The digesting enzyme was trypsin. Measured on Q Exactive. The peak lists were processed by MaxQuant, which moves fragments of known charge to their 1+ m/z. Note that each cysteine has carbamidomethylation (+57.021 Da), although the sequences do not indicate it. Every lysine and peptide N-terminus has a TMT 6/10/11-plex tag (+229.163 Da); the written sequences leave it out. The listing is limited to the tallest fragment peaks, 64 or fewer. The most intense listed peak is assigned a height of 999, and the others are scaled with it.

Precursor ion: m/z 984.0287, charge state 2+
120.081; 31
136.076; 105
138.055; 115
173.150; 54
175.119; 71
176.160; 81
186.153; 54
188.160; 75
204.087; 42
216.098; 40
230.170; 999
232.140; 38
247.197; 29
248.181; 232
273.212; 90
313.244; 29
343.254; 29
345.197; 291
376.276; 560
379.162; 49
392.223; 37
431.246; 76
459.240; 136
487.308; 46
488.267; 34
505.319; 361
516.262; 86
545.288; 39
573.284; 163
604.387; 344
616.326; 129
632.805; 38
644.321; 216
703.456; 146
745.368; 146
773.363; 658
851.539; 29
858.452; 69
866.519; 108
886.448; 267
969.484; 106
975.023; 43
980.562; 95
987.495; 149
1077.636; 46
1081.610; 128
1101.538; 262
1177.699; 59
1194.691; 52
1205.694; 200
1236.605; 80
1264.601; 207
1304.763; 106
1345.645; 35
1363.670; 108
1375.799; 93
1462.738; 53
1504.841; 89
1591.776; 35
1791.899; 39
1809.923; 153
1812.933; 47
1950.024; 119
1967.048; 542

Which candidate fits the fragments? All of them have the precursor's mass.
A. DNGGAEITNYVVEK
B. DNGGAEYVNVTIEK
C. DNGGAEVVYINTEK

It's A: DNGGAEITNYVVEK. Matching the b and y ions to the spectrum gives 21 for A, 11 for B and 11 for C.

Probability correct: 99%
Peak annotations:
- 136.08: imm. Y
- 216.10: int(TN)
- 230.17: whole tag
- 345.20: b1
- 376.28: y1
- 379.16: int(TNY)
- 431.25: a2
- 459.24: b2
- 487.31: y2-H2O
- 488.27: a3
- 505.32: y2
- 516.26: b3
- 545.29: a4
- 573.28: b4
- 604.39: y3
- 616.33: a5
- 644.32: b5
- 703.46: y4
- 745.37: a6
- 773.36: b6
- 858.45: a7
- 866.52: y5
- 886.45: b7
- 969.48: b8-H2O
- 975.02: parent-H2O++
- 980.56: y6
- 987.50: b8
- 1081.61: y7
- 1101.54: b9
- 1194.69: y8
- 1236.61: a10
- 1264.60: b10
- 1363.67: b11
- 1462.74: b12
- 1591.78: b13
- 1967.05: parent